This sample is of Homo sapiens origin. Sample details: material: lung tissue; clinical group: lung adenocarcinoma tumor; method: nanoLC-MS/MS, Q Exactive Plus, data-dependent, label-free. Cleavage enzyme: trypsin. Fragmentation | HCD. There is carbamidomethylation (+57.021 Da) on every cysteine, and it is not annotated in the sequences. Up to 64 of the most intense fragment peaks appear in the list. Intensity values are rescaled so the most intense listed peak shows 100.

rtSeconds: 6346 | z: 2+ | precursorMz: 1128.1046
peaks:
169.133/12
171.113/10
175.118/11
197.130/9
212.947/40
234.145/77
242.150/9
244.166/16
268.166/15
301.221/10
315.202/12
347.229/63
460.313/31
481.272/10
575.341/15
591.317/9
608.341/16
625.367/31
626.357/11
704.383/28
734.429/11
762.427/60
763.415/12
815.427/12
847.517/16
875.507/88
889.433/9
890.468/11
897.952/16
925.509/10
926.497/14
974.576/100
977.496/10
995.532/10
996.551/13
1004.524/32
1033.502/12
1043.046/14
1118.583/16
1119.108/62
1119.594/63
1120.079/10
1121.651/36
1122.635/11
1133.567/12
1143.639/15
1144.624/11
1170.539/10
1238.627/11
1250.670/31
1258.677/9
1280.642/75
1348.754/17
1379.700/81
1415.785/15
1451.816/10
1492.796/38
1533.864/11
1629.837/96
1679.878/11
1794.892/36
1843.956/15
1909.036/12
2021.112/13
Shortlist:
* GLLQNVHLVFENSVEDILSK at M+1, strong, 90%
Theoretical neutral mass: 2253.2005 Da
Protein match: Thrombospondin-2 (THBS2, P35442)
Precursor neutral mass: 2254.195 Da (M+1 peak)
Residues whose order the peaks leave open: G1-L2, L3-V6, S13-V14, S19-K20
Fragment ions: 974.58 b9 | 1629.84 y14 | 875.51 b8 | 1379.70 y12 | 234.15 y2 | 1280.64 y11 | 347.23 y3 | 1119.11 p-NH3²⁺ | 762.43 b7 | 1492.80 y13 | 1794.89 b16 | 1121.65 b10 | 1004.52 y9 | 625.37 b6 | 460.31 y4 | 1250.67 b11 | 704.38 y6 | 847.52 a8 | 608.34 b6-NH3 | 897.95 b16²⁺ | 575.34 y5 | 1133.57 y10 | 815.43 y14²⁺ | 1679.88 b15 | 890.47 y8 | 734.43 a7 | 171.11 b2 | 977.50 y17-NH3²⁺ | 242.15 int LQ | 889.43 b16-NH3²⁺